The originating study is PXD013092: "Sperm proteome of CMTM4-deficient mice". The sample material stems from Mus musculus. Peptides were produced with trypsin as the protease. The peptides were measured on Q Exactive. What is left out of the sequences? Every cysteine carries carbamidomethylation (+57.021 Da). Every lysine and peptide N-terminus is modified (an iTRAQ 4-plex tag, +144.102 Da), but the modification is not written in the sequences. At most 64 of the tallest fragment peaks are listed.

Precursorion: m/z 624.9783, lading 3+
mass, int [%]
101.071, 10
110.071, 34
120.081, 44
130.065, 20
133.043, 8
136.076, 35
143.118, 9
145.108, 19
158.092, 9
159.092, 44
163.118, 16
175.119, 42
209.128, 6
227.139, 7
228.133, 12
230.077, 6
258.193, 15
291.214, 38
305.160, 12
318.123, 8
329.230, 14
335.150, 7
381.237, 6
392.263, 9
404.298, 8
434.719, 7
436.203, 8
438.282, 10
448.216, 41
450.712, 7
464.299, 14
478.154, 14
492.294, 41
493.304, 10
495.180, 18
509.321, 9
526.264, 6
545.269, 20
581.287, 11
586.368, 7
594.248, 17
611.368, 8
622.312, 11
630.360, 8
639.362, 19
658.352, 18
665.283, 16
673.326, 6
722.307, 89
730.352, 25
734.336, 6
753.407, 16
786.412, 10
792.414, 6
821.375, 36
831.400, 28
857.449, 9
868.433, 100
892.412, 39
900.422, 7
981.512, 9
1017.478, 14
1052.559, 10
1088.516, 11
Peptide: LAYFNDIAVGAVCCR - 99%
Mods: only the fixed ones
Molecular formula: C79[13C]3H129N22[15N]O23S2
Monoisotopic mass: 1871.9144 Da
Precursor error: -0.7 ppm
Matched intensity: 56%
Cleavages seen: 14 of 14
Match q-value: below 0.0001
Organism: Mus musculus
Precursor neutral mass: 1871.913 Da
Order taken from the database: none
Peak annotations:
- imm F, 120.081
- imm C(cam), 133.043
- imm Y, 136.076
- cleaved tag, 145.108
- y1-NH3, 158.092
- y1, 175.119
- int. AVG, 228.133
- int. ND, 230.077
- b1, 258.193
- y2-NH3, 318.123
- b2, 329.230
- y2, 335.150
- a3, 464.299
- y3-NH3, 478.154
- b3, 492.294
- y3, 495.180
- y4, 594.248
- a4, 611.368
- b4, 639.362
- y5, 665.283
- y6, 722.307
- b5, 753.407
- y7, 821.375
- b6, 868.433
- y8, 892.412
- b7, 981.512
- b8, 1052.559